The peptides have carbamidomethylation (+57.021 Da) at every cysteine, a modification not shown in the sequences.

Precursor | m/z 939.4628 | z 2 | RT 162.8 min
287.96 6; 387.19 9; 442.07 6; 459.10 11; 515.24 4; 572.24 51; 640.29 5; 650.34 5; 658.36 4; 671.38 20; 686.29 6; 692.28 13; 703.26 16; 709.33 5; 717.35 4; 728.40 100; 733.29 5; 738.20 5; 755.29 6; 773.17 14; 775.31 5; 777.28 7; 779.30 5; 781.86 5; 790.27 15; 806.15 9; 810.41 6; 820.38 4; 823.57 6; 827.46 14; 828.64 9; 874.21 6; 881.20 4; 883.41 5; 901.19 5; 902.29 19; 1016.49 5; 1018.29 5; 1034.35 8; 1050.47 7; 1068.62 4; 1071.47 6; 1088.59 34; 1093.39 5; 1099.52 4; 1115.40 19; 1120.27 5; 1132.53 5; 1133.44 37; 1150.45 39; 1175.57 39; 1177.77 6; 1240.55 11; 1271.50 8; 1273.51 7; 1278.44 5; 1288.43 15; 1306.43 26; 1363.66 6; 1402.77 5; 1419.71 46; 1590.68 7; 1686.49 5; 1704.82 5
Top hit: DDNNPFSFNVGVGQVIR (0.99)
PTMs: none; Molecular formula: C82H124N24O27; Calculated monoisotopic mass: 1876.9068 Da; Mass error: +2.3 ppm; Explained intensity: 70%; Backbone bonds with an ion: 10 of 16; Residues whose order the peaks leave open: D1-N4, P5-F6, F8-N9, I16-R17
Assigned peaks: 387.19 is y3; 442.07 is b4-NH3; 459.10 is b4; 515.24 is y4; 572.24 is y5; 671.38 is y6; 686.29 is b6-NH3; 703.26 is b6; 728.40 is y7; 773.17 is b7-NH3; 790.27 is b7; 810.41 is y8-NH3; 827.46 is y8; 828.64 is y8+i; 1034.35 is b9-NH3; 1071.47 is y10-NH3; 1088.59 is y10; 1132.53 is b10-H2O; 1133.44 is b10-NH3; 1150.45 is b10; 1175.57 is y11; 1278.44 is a12; 1288.43 is b12-H2O; 1306.43 is b12; 1363.66 is b13; 1402.77 is y13-NH3; 1419.71 is y13; 1590.68 is b15

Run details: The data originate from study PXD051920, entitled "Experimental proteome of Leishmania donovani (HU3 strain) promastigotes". The sample material stems from Leishmania donovani. Sample details: strain: HU3; material: promastigote cells; time: mid-logarithmic growth phase; medium: RPMI with 10% fetal bovine serum and hemin. Digestion enzyme: trypsin. Tandem mass spectra were obtained on LTQ Orbitrap Velos. Expect fragment mass errors of up to 0.5 m/z.